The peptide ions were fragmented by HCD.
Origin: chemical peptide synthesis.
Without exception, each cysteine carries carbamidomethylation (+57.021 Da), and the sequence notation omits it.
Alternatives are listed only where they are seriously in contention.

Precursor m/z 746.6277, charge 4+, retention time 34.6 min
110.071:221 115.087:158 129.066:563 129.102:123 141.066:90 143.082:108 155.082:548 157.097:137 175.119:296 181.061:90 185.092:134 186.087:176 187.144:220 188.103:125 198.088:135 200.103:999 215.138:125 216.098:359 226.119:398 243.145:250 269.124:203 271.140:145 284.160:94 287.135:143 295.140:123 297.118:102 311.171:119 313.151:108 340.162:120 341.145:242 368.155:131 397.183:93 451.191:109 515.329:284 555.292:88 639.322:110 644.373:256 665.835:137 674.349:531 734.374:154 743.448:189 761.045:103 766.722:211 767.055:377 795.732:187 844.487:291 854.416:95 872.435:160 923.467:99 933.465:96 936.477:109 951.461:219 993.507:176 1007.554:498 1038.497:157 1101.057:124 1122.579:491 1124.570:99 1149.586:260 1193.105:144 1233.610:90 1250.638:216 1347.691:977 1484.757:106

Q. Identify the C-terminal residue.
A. It is arginine (R).

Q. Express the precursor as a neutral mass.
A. Evaluating 4 × (m/z − 1.00728) gives 2982.482 Da.

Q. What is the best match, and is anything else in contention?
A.
#1 AGAANTLSPSQNKTASHPQDYTVENLIR: 99%

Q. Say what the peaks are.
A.
- b3, 200.103
- y11, 1347.691
- b2, 129.066
- y11++, 674.349
- y8, 1007.554
- y9, 1122.579
- int(PQ), 226.119
- y20+++ iso1, 767.055
- int(NT), 216.098
- y1, 175.119
- y7, 844.487
- y4, 515.329
- y20++, 1149.586
- y5, 644.373
- a4, 243.145
- int(PQD), 341.145
- imm H, 110.071
- int(TL-CO), 187.144
- y10, 1250.638
- y20+++, 766.722
- int(ANT-H2O), 269.124
- y6, 743.448
- y21+++, 795.732
- int(AN), 186.087
- y17++, 993.507
- y15++, 872.435
- int(AA-CO), 115.087
- y19+++, 734.374
- b4, 271.140
- y21++, 1193.105
- int(ANT), 287.135
- int(SP-CO), 157.097
- y11-NH3++, 665.835
- int(NT-H2O), 198.088
- int(SP), 185.092
- b5-NH3, 368.155
- int(NT-CO), 188.103
- int(TL), 215.138
- y19++, 1101.057
- int(PSQ-H2O), 295.140
- y16++, 936.477
- int(PSQ), 313.151
- int(AA), 143.082
- y12, 1484.757
- int(TASH), 397.183
- y10-NH3, 1233.610
- int(PSQNK), 555.292